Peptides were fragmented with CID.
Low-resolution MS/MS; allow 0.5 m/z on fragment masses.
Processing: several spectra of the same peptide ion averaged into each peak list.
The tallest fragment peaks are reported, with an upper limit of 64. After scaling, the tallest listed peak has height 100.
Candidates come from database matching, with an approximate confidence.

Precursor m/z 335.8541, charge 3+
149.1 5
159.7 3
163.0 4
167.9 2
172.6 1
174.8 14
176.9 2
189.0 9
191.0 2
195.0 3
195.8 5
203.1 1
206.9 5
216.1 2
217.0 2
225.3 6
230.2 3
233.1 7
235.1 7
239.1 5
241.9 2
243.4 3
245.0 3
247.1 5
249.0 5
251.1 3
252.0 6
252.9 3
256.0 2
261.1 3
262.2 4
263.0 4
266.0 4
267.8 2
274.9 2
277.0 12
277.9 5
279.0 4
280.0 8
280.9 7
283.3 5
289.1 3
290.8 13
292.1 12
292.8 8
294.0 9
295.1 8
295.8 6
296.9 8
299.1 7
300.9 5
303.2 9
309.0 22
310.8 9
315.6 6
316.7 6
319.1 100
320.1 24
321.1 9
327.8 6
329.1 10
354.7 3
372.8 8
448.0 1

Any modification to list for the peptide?
None.

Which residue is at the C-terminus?
Residue: arginine (R).

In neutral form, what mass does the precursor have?
1004.540 Da [(m/z − 1.00728) × 3].

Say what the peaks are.
y3 +GSR	319.1
y6²⁺ or b6²⁺	309.0
y8²⁺ or b8²⁺	372.8

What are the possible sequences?
FNAGIIAGSR (probable, 85%)

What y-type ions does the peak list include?
y3.

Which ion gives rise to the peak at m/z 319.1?
That peak, m/z 319.1, is y3: the last 3 residues (GSR), charge 1+.